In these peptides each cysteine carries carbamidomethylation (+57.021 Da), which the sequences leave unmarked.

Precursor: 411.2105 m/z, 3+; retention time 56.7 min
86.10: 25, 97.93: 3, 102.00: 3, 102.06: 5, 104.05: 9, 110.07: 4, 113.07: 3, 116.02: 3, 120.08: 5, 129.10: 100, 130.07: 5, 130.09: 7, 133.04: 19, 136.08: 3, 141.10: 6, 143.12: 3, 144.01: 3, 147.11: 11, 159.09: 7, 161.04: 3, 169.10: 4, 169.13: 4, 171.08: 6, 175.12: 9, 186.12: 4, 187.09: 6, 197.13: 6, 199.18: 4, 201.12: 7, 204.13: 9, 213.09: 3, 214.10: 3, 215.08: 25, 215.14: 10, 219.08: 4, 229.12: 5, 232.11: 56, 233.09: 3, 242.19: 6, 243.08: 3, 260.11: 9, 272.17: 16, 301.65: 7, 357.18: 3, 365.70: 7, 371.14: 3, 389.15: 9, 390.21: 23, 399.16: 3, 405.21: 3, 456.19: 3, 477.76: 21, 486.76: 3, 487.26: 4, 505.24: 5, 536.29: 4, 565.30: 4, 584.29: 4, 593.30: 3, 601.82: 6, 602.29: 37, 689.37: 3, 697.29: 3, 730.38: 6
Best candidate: CEVKLDPNTR
Confidence: toss-up, 50%
Lower-ranked matches: CVEKLDPNTR (toss-up, 40%)
Two adjacent residues could be the other way round.
Precursor neutral mass: 1230.610 Da
Ions assigned (top candidate):
86.10: 25 <imm. L/I>, 97.93: 3 <none>, 102.00: 3 <none>, 102.06: 5 <imm. E>, 104.05: 9 <none>, 110.07: 4 <none>, 113.07: 3 <none>, 116.02: 3 <none>, 120.08: 5 <none>, 129.10: 100 <none>, 130.07: 5 <none>, 130.09: 7 <none>, 133.04: 19 <a1>, 136.08: 3 <none>, 141.10: 6 <none>, 143.12: 3 <none>, 144.01: 3 <none>, 147.11: 11 <none>, 159.09: 7 <none>, 161.04: 3 <none>, 169.10: 4 <none>, 169.13: 4 <none>, 171.08: 6 <none>, 175.12: 9 <y1>, 186.12: 4 <none>, 187.09: 6 <none>, 197.13: 6 <none>, 199.18: 4 <none>, 201.12: 7 <none>, 204.13: 9 <none>, 213.09: 3 <none>, 214.10: 3 <none>, 215.08: 25 <none>, 215.14: 10 <none>, 219.08: 4 <none>, 229.12: 5 <none>, 232.11: 56 <none>, 233.09: 3 <none>, 242.19: 6 <none>, 243.08: 3 <none>, 260.11: 9 <none>, 272.17: 16 <none>, 301.65: 7 <y5++>, 357.18: 3 <none>, 365.70: 7 <none>, 371.14: 3 <b3-H2O>, 389.15: 9 <b3>, 390.21: 23 <y3>, 399.16: 3 <none>, 405.21: 3 <precursor-H2O+++>, 456.19: 3 <none>, 477.76: 21 <none>, 486.76: 3 <none>, 487.26: 4 <y4>, 505.24: 5 <none>, 536.29: 4 <y9++>, 565.30: 4 <none>, 584.29: 4 <y5-H2O>, 593.30: 3 <none>, 601.82: 6 <none>, 602.29: 37 <y5>, 689.37: 3 <none>, 697.29: 3 <none>, 730.38: 6 <none>

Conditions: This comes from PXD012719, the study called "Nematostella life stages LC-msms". The sample was prepared from Nematostella vectensis. The digest was prepared with trypsin. Instrument: Q Exactive (fragmentation by HCD).